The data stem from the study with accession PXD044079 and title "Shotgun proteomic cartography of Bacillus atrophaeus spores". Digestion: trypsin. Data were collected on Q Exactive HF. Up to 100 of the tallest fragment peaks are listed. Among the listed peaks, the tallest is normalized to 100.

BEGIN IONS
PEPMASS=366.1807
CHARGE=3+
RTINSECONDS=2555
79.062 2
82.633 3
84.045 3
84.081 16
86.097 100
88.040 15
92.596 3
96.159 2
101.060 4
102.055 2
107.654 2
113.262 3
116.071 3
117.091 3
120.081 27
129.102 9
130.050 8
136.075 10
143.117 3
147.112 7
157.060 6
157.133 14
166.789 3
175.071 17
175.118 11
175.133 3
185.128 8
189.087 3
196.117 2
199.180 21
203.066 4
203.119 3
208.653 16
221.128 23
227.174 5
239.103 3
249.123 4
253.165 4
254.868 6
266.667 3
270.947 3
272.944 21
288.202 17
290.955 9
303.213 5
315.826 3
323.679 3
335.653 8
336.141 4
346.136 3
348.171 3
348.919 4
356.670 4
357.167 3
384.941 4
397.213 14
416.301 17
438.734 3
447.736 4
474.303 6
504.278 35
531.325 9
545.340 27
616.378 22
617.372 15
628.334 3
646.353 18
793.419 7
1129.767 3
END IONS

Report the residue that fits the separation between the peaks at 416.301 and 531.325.
The distance between the peaks is 115.024, which fits the residue mass of aspartate (D), 115.027.

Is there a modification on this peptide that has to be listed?
No, none.

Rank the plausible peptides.
1) DSTFDDIRK [confident, 99%]

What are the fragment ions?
{"147.112": "y1", "303.213": "y2", "416.301": "y3", "208.653": "y3²⁺", "531.325": "y4", "646.353": "y5", "323.679": "y5²⁺", "793.419": "y6", "397.213": "y6²⁺", "447.736": "y7²⁺", "203.066": "b2", "129.102": "y1-H2O", "628.334": "y5-H2O", "438.734": "y7-H2O²⁺", "88.040": "a1", "175.071": "a2", "189.087": "ST internal", "221.128": "TF-CO internal", "249.123": "TF internal", "84.081": "immonium K-NH3", "86.097": "immonium L/I", "120.081": "immonium F"}

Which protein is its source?
Ion channel associated enzyme (BATR1942_20010, A0ABM5M4F4), residues 220 to 228.